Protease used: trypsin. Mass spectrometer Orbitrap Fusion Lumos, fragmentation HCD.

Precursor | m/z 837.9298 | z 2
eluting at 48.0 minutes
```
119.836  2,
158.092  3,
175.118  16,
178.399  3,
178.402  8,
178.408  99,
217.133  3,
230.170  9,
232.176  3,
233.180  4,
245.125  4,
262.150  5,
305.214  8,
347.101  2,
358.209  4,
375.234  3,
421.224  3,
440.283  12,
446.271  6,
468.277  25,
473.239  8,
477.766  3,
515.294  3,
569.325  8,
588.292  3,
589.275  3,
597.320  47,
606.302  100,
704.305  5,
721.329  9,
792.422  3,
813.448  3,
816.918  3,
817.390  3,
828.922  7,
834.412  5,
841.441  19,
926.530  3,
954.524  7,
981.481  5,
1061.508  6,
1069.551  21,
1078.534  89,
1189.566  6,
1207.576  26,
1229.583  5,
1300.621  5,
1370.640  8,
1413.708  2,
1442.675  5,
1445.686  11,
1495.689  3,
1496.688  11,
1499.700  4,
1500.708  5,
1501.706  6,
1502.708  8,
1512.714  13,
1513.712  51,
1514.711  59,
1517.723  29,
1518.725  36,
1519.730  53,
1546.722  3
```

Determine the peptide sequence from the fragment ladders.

The neutral mass of the precursor (m/z 837.9298, 2+) is 1673.845 Da.

Start at 19.018 (water plus a proton) and follow the y series from the C-terminus:
y1 175.118: +156.100 = R
y2 262.150: +87.032 = S
y3 375.234: +113.084 = L/I
y4 446.271: +71.037 = A
y5 606.302: +160.031 = C(+57.02)
y6 721.329: +115.027 = D
y7 834.412: +113.083 = L/I
y8 981.481: +147.069 = F
y9 1078.534: +97.053 = P
y10 1207.576: +129.042 = E
From the last y ion up to MH+: 467.28 = Y with the terminal +304.21

b series, read from the N-terminus, beginning at a proton (1.007):
b1 468.277: +467.270 = Y with the terminal +304.21
b2 597.320: +129.043 = E
b4 841.441: +244.121 = tentatively F + P, or L/I + M, order unknown
b5 954.524: +113.083 = L/I
b6 1069.551: +115.027 = D
b7 1229.583: +160.032 = C(+57.02)
b8 1300.621: +71.038 = A
b9 1413.708: +113.087 = L/I
From the final b ion to the full peptide (MH+, water subtracted): 243.13 = tentatively R + S, order unknown

The match is [TMTpro]-YEPFLDC[Carbamidomethyl]ALSR (calculated mass 1673.841 Da). Caveat: nothing in these steps tells L from I.

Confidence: very high, 99%
Interpreted peaks:
158.092 → y1-NH3
175.118 → y1
245.125 → y2-NH3
262.150 → y2
305.214 → tag ion
347.101 → internal DC[Carbamidomethyl]A
358.209 → y3-NH3
375.234 → y3
440.283 → a1
446.271 → y4
468.277 → b1
473.239 → internal PFLD
569.325 → a2
588.292 → y5-H2O
589.275 → y5-NH3
597.320 → b2
606.302 → y5
704.305 → y6-NH3
721.329 → y6
813.448 → a4
817.390 → y7-NH3
828.922 → prec-H2O^2+
834.412 → y7
841.441 → b4
926.530 → a5
954.524 → b5
981.481 → y8
1061.508 → y9-NH3
1069.551 → b6
1078.534 → y9
1189.566 → y10-H2O
1207.576 → y10
1229.583 → b7
1300.621 → b8
1413.708 → b9